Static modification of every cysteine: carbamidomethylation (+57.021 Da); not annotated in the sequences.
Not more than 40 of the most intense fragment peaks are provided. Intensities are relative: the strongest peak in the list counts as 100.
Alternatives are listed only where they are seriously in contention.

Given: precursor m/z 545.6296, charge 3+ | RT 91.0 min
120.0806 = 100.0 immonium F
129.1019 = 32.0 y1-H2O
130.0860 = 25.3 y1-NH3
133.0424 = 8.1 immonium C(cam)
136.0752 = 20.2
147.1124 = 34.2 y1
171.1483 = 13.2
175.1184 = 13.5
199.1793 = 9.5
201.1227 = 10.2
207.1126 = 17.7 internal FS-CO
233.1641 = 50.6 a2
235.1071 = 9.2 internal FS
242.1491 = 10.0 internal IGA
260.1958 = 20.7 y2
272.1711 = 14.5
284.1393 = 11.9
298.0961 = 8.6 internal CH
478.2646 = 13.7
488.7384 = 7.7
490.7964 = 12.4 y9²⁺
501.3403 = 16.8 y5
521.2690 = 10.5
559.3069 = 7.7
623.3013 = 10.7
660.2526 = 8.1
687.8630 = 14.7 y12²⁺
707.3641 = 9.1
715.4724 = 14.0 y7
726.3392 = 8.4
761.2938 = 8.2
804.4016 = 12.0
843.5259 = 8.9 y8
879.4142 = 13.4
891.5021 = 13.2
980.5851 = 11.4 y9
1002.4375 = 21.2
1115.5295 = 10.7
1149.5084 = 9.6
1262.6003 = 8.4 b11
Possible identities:
1. IFSFCHQTIGALIK | near certain
Modified residues: only the fixed ones | Elemental formula: C76H119N19O19S | Monoisotopic mass: 1633.8650 Da | Explained intensity: 61% | Bonds covered: 8 of 13 | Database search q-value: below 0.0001 | Protein match: Vacuolar protein sorting-associated protein 35 (MEDL_10912, A0A8S3QNE7) | Position in protein: 564-577 | Order not fixed by the main ion series: I1-F2, S3-C5, T8-I9, G10-A11

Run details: Organism: Mytilus edulis. Sample details: material: digestive gland mitochondria; extract: phosphoprotein enrichment; treatment: normoxic control. Digested with trypsin. Run on Q Exactive.